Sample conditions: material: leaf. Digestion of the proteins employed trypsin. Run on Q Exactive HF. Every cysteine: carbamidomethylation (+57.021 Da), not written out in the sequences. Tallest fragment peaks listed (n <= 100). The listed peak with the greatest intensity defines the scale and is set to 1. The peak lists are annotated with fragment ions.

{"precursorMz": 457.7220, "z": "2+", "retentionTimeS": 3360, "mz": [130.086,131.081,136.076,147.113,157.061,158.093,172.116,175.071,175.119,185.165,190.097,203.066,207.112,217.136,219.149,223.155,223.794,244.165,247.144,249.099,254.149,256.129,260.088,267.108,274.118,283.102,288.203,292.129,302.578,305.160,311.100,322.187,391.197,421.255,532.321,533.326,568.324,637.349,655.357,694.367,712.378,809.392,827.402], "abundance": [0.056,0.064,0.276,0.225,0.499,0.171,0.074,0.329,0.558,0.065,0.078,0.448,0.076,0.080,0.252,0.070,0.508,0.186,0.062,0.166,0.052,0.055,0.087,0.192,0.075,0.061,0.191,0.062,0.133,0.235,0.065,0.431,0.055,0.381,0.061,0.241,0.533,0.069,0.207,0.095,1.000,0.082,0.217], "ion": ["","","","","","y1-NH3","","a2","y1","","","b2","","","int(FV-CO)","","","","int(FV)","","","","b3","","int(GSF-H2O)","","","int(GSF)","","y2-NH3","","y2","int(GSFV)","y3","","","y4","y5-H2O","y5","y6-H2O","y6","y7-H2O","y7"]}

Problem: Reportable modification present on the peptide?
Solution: Modifications to report: none.

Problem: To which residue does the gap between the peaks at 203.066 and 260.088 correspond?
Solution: With a residue mass of 57.021, glycine (G) matches the gap of 57.022.

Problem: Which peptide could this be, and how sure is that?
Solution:
1. SDGSFVFR [confident]

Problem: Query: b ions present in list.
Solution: b2 and b3.

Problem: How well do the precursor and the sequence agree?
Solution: With a calculated m/z of 457.7220, the error comes to +0.1 ppm.

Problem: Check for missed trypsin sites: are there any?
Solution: Zero missed sites.

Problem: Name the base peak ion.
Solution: m/z 712.378 is y6: the last 6 residues (GSFVFR), charge 1+.